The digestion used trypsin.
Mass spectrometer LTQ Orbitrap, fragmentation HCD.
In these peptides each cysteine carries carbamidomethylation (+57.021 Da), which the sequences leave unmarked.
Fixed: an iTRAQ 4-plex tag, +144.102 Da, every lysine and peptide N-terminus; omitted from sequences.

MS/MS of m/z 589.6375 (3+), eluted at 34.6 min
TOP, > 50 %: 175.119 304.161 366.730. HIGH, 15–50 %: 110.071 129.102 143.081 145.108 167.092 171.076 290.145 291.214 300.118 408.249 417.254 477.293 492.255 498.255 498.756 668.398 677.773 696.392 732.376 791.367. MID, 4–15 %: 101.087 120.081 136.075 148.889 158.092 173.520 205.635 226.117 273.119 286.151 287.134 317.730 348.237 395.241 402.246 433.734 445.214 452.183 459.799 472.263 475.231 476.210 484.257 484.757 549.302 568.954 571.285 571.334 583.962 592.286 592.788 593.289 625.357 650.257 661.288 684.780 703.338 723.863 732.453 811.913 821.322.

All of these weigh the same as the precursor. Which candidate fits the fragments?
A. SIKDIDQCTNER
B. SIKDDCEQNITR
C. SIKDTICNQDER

The answer is C. Totals of matched b and y ions: 5 for A, 3 for B and 8 for C.

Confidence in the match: 99%
Matched peaks: y1 175.119, y2 304.161, y5 661.288, y6 821.322, b4 732.453, b4^2+ 366.730, b5^2+ 417.254, b10^2+ 732.376, y1-17 158.092, y2-18 286.151, y2-17 287.134, y10-17^2+ 703.338, b5-18^2+ 408.249, b10-17^2+ 723.863, precursor-17^3+ 583.962, whole tag 145.108